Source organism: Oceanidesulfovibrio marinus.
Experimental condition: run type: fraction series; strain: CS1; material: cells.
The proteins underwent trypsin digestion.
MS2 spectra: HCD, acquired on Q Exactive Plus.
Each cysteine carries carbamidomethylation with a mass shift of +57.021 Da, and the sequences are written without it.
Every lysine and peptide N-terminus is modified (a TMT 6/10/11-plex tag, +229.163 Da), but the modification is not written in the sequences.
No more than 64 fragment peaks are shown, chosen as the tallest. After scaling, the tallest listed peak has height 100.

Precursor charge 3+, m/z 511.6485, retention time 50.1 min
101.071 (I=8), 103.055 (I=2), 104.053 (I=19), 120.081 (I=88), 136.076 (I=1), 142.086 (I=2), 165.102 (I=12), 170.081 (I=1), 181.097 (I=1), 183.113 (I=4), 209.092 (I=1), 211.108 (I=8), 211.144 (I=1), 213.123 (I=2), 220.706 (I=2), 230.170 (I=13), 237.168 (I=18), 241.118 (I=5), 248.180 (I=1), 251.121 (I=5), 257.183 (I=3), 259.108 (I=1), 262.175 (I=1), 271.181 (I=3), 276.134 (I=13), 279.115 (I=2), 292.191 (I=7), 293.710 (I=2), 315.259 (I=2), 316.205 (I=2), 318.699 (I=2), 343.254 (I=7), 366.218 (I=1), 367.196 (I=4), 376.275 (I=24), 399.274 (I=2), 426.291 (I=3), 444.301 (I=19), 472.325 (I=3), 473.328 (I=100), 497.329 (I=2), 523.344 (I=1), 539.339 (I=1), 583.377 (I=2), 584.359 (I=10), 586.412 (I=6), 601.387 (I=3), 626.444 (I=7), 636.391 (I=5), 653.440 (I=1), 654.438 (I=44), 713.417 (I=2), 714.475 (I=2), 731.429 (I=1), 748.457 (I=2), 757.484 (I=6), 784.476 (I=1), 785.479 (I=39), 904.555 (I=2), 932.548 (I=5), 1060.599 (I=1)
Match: ITPLMFQPK
Confidence: 99%
Chemical formula: C67[13C]8H123N13[15N]2O16S
Theoretical neutral mass: 1531.9202 Da
Error: +2.3 ppm
Explained intensity: 82%
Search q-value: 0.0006
Residues the ladder does not order: P3-L4
What each peak is: 101.071 (immonium Q), 104.053 (immonium M), 120.081 (immonium F), 211.144 (int. PL), 230.170 (tag ion), 237.168 (y2++), 251.121 (int. MF-CO), 276.134 (int. FQ), 279.115 (int. MF), 315.259 (a1), 343.254 (b1), 366.218 (y4-NH3++), 376.275 (y1), 426.291 (b2-H2O), 444.301 (b2), 473.328 (y2), 523.344 (b3-H2O), 583.377 (y3-H2O), 584.359 (y3-NH3), 601.387 (y3), 626.444 (a4), 654.438 (b4), 731.429 (y4-NH3), 748.457 (y4), 757.484 (a5), 785.479 (b5), 904.555 (a6), 932.548 (b6), 1060.599 (b7)